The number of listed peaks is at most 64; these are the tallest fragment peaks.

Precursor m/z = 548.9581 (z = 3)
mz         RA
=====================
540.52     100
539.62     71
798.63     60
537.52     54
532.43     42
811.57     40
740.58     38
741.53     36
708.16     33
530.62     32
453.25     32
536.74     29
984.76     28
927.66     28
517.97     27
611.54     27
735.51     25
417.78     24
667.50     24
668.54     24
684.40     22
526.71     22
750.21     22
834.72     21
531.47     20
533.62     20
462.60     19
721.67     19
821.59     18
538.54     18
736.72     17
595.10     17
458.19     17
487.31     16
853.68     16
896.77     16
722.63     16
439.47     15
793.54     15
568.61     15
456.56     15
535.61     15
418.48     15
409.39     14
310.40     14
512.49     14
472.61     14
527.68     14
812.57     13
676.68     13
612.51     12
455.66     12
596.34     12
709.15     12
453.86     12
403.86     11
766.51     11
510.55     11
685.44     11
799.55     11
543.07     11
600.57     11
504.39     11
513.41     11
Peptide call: ISAHIAAAVAETAYEK
Conf.: 99%
Elemental formula: C73H117N19O24 | Calculated monoisotopic mass: 1643.8519 Da | Share of listed intensity explained: 21% | Cleavages seen: 9 of 15 | Precursor neutral mass: 1643.852 Da | Stretches of unproven order: S2-H4, I5-A8, Y14-E15
Explained peaks:
* 409.39 = b(4)
* 439.47 = y(3)
* 510.55 = y(4)
* 517.97 = b(11) 2+ or y(10)-H2O 2+
* 568.61 = b(12) 2+
* 611.54 = y(5)
* 612.51 = y(5) isotope
* 735.51 = b(8)
* 740.58 = y(6)
* 750.21 = b(15) 2+
* 766.51 = y(15) 2+
* 793.54 = y(7)-H2O
* 811.57 = y(7)
* 812.57 = y(7) isotope
* 834.72 = b(9)

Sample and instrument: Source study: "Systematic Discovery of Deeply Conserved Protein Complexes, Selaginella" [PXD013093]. Source organism: Selaginella moellendorffii. Recorded for this sample: run type: fraction series; material: green tissue; extract: native protein extract, size exclusion chromatography; fraction: SEC fraction 04. The proteins had been digested by trypsin. Spectra were acquired on Orbitrap Fusion Lumos. Fragments were measured at unit resolution, so match them within 0.5 m/z.